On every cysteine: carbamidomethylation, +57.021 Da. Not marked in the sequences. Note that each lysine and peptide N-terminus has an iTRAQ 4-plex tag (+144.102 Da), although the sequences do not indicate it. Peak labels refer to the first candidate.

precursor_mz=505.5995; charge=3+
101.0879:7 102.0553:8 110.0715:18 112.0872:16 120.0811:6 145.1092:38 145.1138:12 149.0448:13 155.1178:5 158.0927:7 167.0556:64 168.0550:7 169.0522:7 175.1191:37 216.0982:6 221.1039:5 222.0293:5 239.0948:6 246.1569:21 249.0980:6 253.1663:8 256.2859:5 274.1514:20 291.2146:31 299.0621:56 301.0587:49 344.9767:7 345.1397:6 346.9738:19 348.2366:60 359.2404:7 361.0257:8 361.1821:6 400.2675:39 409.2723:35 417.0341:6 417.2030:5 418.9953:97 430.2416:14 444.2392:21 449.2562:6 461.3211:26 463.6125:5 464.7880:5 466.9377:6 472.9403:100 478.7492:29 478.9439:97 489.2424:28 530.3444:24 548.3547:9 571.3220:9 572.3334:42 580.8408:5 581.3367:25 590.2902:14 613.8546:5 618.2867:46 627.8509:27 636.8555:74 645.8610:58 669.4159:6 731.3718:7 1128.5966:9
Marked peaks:
102.0553: immonium E
112.0872: immonium R-NH3
145.1092: whole tag
246.1569: a1
274.1514: b1
291.2146: y1
345.1397: int SQE
348.2366: y2
361.1821: b2
400.2675: y6-H3PO4^2
444.2392: b6^2
449.2562: y6^2
461.3211: y3
464.7880: y7-H3PO4^2
472.9403: prec-H3PO4^3
478.7492: b7-H3PO4^2
489.2424: b3
530.3444: y4-H3PO4
572.3334: y9-H3PO4^2
590.2902: a4
618.2867: b4
731.3718: b5
Match: ESQELRS(ph)LGK (secure)
Modified residues: phosphorylation on S7 | Explained intensity: 41% | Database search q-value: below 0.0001 | Source protein: Nestin (Nes, Q6P5H2) | Residues: 1171-1180

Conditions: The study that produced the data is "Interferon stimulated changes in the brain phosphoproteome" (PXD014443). Organism(s): Mus musculus. The study asks how type I interferon (IFN-α) changes protein phosphorylation in the brain. Primary mouse microglia and astrocytes were treated with IFN-α for 0, 5, 15 and 30 min, and cerebella of transgenic GIFN39 mice with brain-targeted IFN-α production were compared with wild-type mice. Conditions were multiplexed with isobaric labels, and peptides were split into phospho-enriched and non-phosphorylated populations with HILIC fractionation. Sample details: material: primary astrocytes; extract: singly phosphorylated peptides; fraction: 2. For digestion, trypsin was used. The instrument used was Q Exactive.